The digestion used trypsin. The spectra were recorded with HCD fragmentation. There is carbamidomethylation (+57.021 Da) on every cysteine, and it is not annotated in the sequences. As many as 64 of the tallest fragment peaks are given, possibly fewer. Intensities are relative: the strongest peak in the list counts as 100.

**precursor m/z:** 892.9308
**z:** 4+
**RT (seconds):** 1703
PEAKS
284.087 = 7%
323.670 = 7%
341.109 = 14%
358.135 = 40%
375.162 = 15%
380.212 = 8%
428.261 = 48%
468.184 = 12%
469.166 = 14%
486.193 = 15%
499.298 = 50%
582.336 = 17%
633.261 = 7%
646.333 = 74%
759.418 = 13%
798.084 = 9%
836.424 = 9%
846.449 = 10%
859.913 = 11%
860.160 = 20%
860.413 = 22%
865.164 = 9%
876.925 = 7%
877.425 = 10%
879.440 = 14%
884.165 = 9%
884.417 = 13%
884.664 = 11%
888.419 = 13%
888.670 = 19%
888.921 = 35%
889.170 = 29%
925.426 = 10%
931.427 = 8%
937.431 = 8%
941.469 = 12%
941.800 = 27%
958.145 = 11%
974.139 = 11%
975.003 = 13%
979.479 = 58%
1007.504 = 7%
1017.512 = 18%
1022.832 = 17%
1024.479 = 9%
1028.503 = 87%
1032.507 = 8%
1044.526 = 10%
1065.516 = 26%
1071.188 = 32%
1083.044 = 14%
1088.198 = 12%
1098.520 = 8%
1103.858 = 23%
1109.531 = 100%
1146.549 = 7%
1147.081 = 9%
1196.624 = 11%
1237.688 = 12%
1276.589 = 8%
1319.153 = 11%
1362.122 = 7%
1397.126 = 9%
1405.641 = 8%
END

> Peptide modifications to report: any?
Yes, specifically oxidation on M26.

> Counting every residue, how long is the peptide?
Peptide length = 31 residues.

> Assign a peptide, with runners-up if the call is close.
GGQDQFNWEDVKTDKQRENYLGNSLM[Oxidation]APVGR [confident, 99%]

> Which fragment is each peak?
323.67 = y6^2, 341.11 = b4-NH3, 358.14 = b4, 380.21 = y7^2, 428.26 = y4, 468.18 = b5-H2O, 469.17 = b5-NH3, 486.19 = b5, 499.30 = y5, 582.34 = y6-CH4SO, 633.26 = b6, 646.33 = y6, 759.42 = y7, 798.08 = y21^3, 836.42 = y22^3, 846.45 = y8, 876.93 = parent-CH4SO^4, 879.44 = y23^3, 888.42 = parent-H2O^4, 888.67 = parent-NH3^4, 888.92 = parent-NH3^4 13C, 889.17 = parent-NH3^4 13C2, 937.43 = b24^3, 941.47 = y24^3, 941.80 = y24^3 13C, 975.00 = y17^2, 979.48 = y25^3, 1017.51 = y10, 1028.50 = y26^3, 1032.51 = y18^2, 1071.19 = y27^3, 1083.04 = y19^2, 1109.53 = y28^3, 1147.08 = y20^2, 1196.62 = y21^2, 1276.59 = b21^2, 1362.12 = b23^2, 1397.13 = b24-NH3^2, 1405.64 = b24^2

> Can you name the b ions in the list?
b4, b5, b6, b21, b23 and b24.

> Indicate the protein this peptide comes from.
Multiple myeloma tumor-associated protein 2 (MMTAG2, Q9BU76), residues 11 to 41.

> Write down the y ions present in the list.
y4, y5, y6, y7, y8, y10, y17, y18, y19, y20, y21, y22, y23, y24, y25, y26, y27 and y28.

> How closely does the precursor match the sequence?
Against the calculated m/z of 892.9273, the error is +3.9 ppm.